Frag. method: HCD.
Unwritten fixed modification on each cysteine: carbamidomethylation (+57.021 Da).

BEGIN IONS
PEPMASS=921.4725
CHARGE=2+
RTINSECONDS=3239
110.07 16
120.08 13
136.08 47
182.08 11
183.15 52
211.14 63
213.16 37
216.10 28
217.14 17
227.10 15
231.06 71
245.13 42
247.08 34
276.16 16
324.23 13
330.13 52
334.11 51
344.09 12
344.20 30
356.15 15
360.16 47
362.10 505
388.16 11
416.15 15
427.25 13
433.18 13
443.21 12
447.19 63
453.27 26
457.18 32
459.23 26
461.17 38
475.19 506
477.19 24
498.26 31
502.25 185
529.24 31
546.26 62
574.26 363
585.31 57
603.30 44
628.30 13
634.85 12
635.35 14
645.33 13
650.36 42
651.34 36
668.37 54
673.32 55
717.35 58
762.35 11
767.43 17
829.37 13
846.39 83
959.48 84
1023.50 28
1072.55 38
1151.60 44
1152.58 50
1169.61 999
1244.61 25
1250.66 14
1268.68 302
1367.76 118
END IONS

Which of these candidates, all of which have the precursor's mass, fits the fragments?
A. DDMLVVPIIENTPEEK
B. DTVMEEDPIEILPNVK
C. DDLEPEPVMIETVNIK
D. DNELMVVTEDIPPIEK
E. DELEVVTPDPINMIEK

A - DDMLVVPIIENTPEEK.

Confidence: near certain, 99%
Annotated peaks:
| m/z | ion |
|---|---|
| 1169.61 | y10 |
| 475.19 | b4 |
| 362.10 | b3 |
| 574.26 | b5 |
| 1268.68 | y11 |
| 502.25 | y4 |
| 1367.76 | y12 |
| 959.48 | y8 |
| 846.39 | y7 |
| 231.06 | b2 |
| 447.19 | a4 |
| 211.14 | int(PI) |
| 546.26 | a5 |
| 717.35 | y6 |
| 585.31 | y10 2+ |
| 673.32 | b6 |
| 668.37 | int(PIIENT) |
| 183.15 | int(PI-CO) |
| 334.11 | a3 |
| 1152.58 | y10-NH3 |
| 360.16 | int(DML) |
| 603.30 | y5 |
| 1151.60 | y10-H2O |
| 245.13 | int(ML) |
| 1072.55 | y9 |
| 213.16 | int(LV) |
| 247.08 | int(DM) |
| 457.18 | b4-H2O |
| 344.20 | int(MLV) |
| 216.10 | int(NT) |
| 453.27 | int(PIIE) |
| 459.23 | int(DMLV) |
| 217.14 | int(ML-CO) |
| 276.16 | y2 |
| 356.15 | int(PEE) |
| 227.10 | int(PE) |
| 635.35 | y11 2+ 13C |
| 645.33 | a6 |
| 324.23 | int(PII) |
| 829.37 | y7-NH3 |
| 344.09 | b3-H2O |
| 634.85 | y11 2+ |